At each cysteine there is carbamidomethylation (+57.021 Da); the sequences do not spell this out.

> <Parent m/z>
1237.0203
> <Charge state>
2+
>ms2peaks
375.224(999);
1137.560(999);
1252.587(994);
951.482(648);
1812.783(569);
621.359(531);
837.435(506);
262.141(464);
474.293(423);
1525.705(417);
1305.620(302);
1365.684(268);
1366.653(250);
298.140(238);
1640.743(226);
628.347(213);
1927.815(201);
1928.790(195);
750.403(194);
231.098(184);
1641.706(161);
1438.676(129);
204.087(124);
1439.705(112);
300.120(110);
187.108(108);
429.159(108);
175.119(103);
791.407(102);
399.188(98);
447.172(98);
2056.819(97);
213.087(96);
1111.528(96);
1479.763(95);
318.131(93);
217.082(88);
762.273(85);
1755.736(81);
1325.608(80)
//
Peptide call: VSETEDGDDCLDWNSEFVLDK
Assignment confidence: 99%
Modifications: only the fixed ones
Elemental formula: C104H153N25O43S
Monoisotopic mass: 2472.0275 Da
Mass error: -0.6 ppm
Bonds covered: 17 of 20
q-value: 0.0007
Taxon: Danio rerio
Measured neutral mass: 2472.026 Da
Fragment ions: b2 187.11, internal ET-H2O 213.09, internal SE 217.08, internal ET 231.10, y2 262.14, b3-H2O 298.14, internal SET-H2O 300.12, internal SET 318.13, y3 375.22, b4-H2O 399.19, internal SETE 447.17, y4 474.29, y5 621.36, y6 750.40, y7 837.44, y8 951.48, y9 1137.56, y10 1252.59, y11 1365.68, y12 1525.71, y13 1640.74, y14 1755.74, y15 1812.78, y16 1927.82, y17 2056.82

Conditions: The sample material stems from Danio rerio. Experimental condition: material: regenerating mandible tissue. The digest was prepared with trypsin. Mass spectrometer: Q Exactive HF. Fragment peaks have been charge-reduced to 1+ wherever their charge could be determined.